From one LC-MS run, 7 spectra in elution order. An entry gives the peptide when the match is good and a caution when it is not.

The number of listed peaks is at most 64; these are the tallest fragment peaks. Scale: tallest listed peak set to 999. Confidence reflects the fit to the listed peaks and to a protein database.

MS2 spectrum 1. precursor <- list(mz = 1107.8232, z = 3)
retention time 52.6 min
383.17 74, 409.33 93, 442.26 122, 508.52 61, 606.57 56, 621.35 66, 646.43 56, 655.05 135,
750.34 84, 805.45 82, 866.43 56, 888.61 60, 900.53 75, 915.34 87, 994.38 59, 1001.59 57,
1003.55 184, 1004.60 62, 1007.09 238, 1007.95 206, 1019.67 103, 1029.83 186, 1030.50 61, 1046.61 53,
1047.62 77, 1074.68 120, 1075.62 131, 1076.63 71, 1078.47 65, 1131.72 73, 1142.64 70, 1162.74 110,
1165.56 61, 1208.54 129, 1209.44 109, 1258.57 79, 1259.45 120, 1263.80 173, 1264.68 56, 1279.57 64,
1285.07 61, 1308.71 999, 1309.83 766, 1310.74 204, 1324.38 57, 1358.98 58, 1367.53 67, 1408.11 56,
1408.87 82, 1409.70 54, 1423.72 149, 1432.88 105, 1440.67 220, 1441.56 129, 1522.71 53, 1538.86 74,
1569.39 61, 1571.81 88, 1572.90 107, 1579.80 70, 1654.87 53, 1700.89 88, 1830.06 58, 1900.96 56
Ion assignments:
y3 +FDK 409.33
y4 +V 508.52
y8 1003.55
y9 +A 1074.68
y10++ +H 606.57
y11 +P 1308.71
y11++ 655.05
y13 +DD 1538.86
y17++ 1029.83
y21++ 1258.57
b4 442.26
b7 +YEA 805.45
b9 +TL 1019.67
b11 +ED 1263.80
b14 +C(+57.02)C(+57.02)A 1654.87
b17++ +KDD 1007.09
y19-H2O++ 1142.64
b8-H2O 888.61
b9-H2O 1001.59
b10-NH3 1131.72
y12 or b12 1423.72
y8 13C 1004.60
b11 13C 1264.68
y11 13C 1309.83
ID: LAKEYEATLEDC(+57.02)C(+57.02)AKDDPHAC(+57.02)YATVFDK at M+1 (0.99)
PTMs: carbamidomethylation on C12, carbamidomethylation on C13 and carbamidomethylation on C21
Matched intensity: 54%
Backbone bonds with an ion: 12 of 27
Residues whose order the peaks leave open: L1-E4, Y5-A7, T8-L9, E10-D11, C12-A14, C21-T24, F26-K28

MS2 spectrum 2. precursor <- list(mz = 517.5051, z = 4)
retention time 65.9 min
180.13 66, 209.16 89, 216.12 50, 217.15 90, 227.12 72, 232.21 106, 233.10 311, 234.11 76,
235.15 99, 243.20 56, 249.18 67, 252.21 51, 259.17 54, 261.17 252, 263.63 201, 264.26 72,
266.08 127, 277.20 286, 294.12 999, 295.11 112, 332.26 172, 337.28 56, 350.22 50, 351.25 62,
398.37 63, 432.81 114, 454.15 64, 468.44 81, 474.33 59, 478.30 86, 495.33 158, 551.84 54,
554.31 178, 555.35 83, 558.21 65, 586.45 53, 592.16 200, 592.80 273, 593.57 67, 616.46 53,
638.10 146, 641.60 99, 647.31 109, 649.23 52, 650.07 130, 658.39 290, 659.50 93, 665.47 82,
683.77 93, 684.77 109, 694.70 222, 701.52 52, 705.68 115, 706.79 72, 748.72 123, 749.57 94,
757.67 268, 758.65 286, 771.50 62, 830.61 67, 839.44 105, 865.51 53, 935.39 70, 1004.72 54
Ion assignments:
y2 +NK 261.17
y3 +A 332.26
y4 +Y 495.33
y5 +Y 658.39
y6 +L 771.50
y11++ 683.77
y12++ +F 757.67
b2 +RH 294.12
b4 +PY 554.31
b5 +F 701.52
b5++ 351.25
b6++ +Y 432.81
b7 +A 935.39
b7++ 468.44
b9++ +PE(+21.98) 592.16
b11++ +LL 705.68
y2-H2O 243.20
y4-NH3 478.30
b2-NH3 277.20
b4 13C 555.35
y5 13C 659.50
ID: RHPYFYAPELLYYANK with a sodium ion in place of a proton (+21.982 Da); the site is not settled (0.90)

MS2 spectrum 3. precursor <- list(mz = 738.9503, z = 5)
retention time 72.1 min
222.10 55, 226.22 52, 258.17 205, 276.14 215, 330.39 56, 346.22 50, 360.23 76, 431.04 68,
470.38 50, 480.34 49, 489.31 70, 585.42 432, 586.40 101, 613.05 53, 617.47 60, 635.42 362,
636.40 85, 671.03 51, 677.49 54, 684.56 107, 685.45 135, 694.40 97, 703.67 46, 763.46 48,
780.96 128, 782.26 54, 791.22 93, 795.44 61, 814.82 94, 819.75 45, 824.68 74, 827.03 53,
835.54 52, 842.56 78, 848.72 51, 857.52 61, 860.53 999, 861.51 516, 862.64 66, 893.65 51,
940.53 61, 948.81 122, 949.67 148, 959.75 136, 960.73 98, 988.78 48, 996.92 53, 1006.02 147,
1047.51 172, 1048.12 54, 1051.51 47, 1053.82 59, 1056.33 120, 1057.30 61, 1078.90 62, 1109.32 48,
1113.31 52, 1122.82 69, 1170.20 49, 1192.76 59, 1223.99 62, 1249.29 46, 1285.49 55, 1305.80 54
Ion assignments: nothing assigned
ID: not identified

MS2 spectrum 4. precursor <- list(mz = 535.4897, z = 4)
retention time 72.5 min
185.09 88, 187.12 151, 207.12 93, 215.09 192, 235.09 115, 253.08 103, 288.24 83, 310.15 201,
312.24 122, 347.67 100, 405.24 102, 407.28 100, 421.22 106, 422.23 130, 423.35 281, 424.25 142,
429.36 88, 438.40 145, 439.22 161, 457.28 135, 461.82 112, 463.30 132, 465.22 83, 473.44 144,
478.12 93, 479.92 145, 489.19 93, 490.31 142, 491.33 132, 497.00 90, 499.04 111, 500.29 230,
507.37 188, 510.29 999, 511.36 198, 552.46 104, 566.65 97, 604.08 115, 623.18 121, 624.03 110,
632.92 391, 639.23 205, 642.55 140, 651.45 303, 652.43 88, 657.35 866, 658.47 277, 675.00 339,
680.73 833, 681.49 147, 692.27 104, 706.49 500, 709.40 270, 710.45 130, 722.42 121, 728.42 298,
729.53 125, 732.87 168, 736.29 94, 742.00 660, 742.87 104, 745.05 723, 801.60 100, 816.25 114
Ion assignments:
y2 +YK 310.15
y3 +L 423.35
y4 +S 510.29
y5 +F 657.35
y6 +A 728.42
y12++ 709.40
y13++ +A 745.05
y14++ +L 801.60
y18+++ 680.73
b2 +VD 215.09
b6 651.45
b7 +A 722.42
b12++ 632.92
b13++ +F 706.49
b14++ +A 742.00
a2 187.12
y3-H2O or b8++ 405.24
y4 13C 511.36
b6 13C 652.43
y5 13C 658.47
y6 13C 729.53
ID: VDDHALASSNTDFAFSLYK, carrying a calcium ion in place of two protons (+37.947 Da) at an undetermined site (0.90)

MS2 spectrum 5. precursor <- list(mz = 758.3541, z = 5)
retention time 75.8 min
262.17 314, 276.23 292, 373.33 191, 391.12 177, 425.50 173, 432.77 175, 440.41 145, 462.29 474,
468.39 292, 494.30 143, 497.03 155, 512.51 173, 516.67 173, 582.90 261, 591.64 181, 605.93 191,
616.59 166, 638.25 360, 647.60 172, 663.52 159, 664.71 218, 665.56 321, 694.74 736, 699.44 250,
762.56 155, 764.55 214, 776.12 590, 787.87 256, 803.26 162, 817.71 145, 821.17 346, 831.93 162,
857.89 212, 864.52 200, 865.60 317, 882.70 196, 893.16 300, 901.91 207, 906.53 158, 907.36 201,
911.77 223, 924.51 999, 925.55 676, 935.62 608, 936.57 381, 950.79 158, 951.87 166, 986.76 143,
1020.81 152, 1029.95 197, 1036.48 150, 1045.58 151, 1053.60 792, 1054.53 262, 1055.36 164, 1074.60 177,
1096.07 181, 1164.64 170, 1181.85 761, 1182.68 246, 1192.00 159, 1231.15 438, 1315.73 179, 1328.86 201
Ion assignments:
y2 +DK 262.17
y4 +AE 462.29
y6 +C(+71.04)Q 764.55
y7 +C(+57.02) 924.51
y8 +E 1053.60
y9++ +Q 591.64
y10 +F 1328.86
b6 864.52
b6++ 432.77
b7 +A 935.62
b7++ 468.39
b10++ +PEL 638.25
b11++ +L 694.74
b12++ +Y 776.12
b13++ +Y 857.89
b14++ +A 893.16
b20+++ 821.17
y7-H2O 906.53
y8-NH3 1036.48
y9-NH3 1164.64
b2-H2O 276.23
b3-H2O or y3-H2O 373.33
y3 or b3 391.12
y7 13C 925.55
b7 13C 936.57
y8 13C 1054.53
ID: RHPYFYAPELLYYANKYNGVFQEC(+57.02)C(+71.04)QAEDK (0.70)

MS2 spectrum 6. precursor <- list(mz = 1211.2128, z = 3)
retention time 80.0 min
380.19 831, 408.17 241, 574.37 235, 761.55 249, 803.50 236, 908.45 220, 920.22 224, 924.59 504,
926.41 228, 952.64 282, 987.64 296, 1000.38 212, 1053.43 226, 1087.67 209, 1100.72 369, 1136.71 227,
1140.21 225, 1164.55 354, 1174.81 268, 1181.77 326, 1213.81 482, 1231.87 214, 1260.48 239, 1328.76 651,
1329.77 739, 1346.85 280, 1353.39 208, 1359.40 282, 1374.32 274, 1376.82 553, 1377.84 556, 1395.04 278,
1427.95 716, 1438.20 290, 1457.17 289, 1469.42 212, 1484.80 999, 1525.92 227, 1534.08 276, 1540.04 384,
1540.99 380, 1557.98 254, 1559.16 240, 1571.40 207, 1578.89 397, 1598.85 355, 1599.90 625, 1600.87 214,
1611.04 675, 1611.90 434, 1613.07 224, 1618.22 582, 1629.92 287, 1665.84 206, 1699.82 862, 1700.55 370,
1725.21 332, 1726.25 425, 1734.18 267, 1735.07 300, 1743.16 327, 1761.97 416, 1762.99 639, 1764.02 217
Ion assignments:
y7 924.59
y9 +QE 1181.77
y10 +F 1328.76
y12 +GV 1484.80
y13 +N 1598.85
y14 +Y 1761.97
y26++ 1618.22
b10 1231.87
b12 +YY 1557.98
b6-H2O 761.55
b8-H2O 987.64
b9-H2O 1100.72
b10-H2O 1213.81
b14 or b28++ 1743.16
b12 13C 1559.16
ID: HPYFYAPELLYYANKYNGVFQEC(+57.02)C(+71.04)QAEDK (0.35)

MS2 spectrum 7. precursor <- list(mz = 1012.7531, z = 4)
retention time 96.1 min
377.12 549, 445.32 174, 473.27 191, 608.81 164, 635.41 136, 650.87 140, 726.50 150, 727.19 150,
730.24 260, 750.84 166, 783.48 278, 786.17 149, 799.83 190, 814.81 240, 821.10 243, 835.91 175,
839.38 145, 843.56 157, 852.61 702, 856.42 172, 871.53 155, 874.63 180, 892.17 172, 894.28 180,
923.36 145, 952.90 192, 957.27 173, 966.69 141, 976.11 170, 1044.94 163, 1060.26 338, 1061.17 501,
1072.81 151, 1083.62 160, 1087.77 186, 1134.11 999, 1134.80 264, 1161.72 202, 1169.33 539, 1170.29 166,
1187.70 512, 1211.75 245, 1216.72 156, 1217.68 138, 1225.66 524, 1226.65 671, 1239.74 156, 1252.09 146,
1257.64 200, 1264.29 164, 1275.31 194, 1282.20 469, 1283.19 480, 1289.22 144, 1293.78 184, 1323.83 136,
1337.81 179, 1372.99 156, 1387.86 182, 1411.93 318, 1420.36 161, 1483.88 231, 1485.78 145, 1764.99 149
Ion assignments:
y7 852.61
y10 +PFD 1211.75
y13++ +QQC(+57.02) 814.81
y17++ 1060.26
y19++ +AF 1169.33
y20++ +I 1225.66
y21++ +L 1282.20
b3 +FND 377.12
b13 1485.78
b16++ +LIA 892.17
b22++ 1275.31
b4-NH3 473.27
b8-H2O 923.36
b16-H2O 1764.99
b10 or y20-H2O++ 1216.72
ID: FNDLGEENFQGLVLIAFSQYLQQC(+57.02)PFDEHVKLVK with a sodium ion in place of a proton (+21.982 Da) (unlocalised) (0.40)

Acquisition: Sample organism: Ovis aries. Experimental condition: strain: Ile-de-France; material: granulosa cells from preovulatory follicles; fraction: gel band 2. Digestion enzyme: trypsin. The data come from LTQ Orbitrap Velos. Fragment m/z values are accurate only to about 0.5.